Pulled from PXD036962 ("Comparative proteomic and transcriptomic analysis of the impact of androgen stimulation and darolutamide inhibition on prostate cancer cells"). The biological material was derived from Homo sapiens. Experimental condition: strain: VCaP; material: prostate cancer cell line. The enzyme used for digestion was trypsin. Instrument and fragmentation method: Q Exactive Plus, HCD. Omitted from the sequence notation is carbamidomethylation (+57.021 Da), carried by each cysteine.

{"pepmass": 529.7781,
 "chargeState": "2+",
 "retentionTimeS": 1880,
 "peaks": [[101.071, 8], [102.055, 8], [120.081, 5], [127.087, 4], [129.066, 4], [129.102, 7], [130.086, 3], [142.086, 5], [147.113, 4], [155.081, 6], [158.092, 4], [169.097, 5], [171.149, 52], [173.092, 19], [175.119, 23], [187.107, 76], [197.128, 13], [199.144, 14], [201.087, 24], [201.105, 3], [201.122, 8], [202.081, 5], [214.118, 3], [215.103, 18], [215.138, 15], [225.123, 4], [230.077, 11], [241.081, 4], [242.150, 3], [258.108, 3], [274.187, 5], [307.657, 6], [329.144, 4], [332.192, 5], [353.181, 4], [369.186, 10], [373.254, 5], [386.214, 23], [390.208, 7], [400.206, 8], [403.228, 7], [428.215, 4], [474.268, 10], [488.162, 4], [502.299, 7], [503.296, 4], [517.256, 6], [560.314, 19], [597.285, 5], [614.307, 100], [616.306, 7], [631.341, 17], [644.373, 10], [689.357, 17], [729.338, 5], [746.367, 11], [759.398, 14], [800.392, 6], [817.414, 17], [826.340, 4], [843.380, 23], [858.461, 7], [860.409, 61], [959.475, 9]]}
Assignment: VVNDEEVVR, firm, 99%
PTMs: none
Molecular formula: C44H75N13O17
Precursor error: +1.2 ppm
Matched intensity: 34%
Bonds covered: 8 of 8
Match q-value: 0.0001
From protein: Small subunit processome component 20 homolog (UTP20, O75691)
Location: 1812-1820
Species: Homo sapiens
Precursor neutral mass: 1057.542 Da
Interpreted peaks:
- y1, 175.119
- y2, 274.187
- y3, 373.254
- y4, 502.299
- y5, 631.341
- y6, 746.367
- y7, 860.409
- y8, 959.475
- b2, 199.144
- b4, 428.215
- y1-NH3, 158.092
- y5-NH3^2, 307.657
- y6-NH3, 729.338
- y7-NH3, 843.380
- a2, 171.149
- internal ND-CO, 202.081
- internal VN, 214.118
- internal ND, 230.077
- internal NDEE, 488.162
- immonium E, 102.055
Likely interfering peptide: DVNDPMPNR, charge 2, m/z 529.24; its peaks: b2 215.103, b3 329.144, y3 386.214, y4 517.256, y5 614.307